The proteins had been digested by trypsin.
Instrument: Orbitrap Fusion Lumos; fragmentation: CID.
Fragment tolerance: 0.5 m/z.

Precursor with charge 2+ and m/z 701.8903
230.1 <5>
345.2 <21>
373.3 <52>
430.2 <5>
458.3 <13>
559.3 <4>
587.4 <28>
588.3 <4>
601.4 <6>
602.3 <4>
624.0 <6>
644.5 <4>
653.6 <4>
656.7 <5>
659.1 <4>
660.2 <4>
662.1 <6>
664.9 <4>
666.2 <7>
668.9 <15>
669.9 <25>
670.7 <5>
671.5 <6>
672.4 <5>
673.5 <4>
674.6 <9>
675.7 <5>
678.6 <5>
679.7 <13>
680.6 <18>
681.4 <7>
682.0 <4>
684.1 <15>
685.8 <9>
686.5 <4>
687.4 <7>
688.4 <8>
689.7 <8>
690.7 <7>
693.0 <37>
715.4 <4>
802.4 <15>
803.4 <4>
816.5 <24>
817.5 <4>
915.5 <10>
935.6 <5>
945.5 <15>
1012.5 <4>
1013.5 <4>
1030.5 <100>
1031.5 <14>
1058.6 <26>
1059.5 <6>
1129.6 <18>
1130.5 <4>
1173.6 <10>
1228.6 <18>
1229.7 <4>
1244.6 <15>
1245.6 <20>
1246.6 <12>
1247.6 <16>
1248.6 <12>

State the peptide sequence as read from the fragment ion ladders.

The precursor ion (m/z 701.8903, charge 2+) has a neutral mass of 1401.766 Da.

y series (read from the C-terminus; start 19.018, water plus a proton):
y ion 373.3: +354.3 = residues not identified by this step
y ion 601.4: +228.1 = tentatively D + L/I, or E + V, or M + P, or N + N, order unknown
y ion 715.4: +114.0 = N
y ion 816.5: +101.1 = T
y ion 945.5: +129.0 = E
y ion 1058.6: +113.1 = L/I
The gap from the last y ion to the whole peptide (MH+) is 344.2, which corresponds to D with the terminal +229.16

b series, read from the N-terminus, starting from a proton (1.007):
b1 345.2: +344.2 = D with the terminal +229.16
b2 458.3: +113.1 = L/I
b3 587.4: +129.1 = E
b4 688.4: +101.0 = T
b5 802.4: +114.0 = N
b6 915.5: +113.1 = L/I
b7 1030.5: +115.0 = D
b8 1129.6: +99.1 = V
b9 1228.6: +99.0 = V
Spacing between the final b ion and MH+ minus water: 156.2 = R

matched_peptide = [+229.1629]-DIETNLDVVR; calculated_mass = 1401.767 Da. The mass differences alone cannot distinguish L from I.

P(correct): 99%
Peaks accounted for:
345.2 b1
373.3 y3
430.2 a2
458.3 b2
559.3 a3
587.4 b3
588.3 b3 isotope
601.4 y5
688.4 b4
693.0 prec-H2O++
715.4 y6
802.4 b5
803.4 b5 isotope
816.5 y7
817.5 y7 isotope
915.5 b6
945.5 y8
1012.5 b7-H2O
1030.5 b7
1031.5 b7 isotope
1058.6 y9
1059.5 y9 isotope
1129.6 b8
1130.5 b8 isotope
1228.6 b9
1229.7 b9 isotope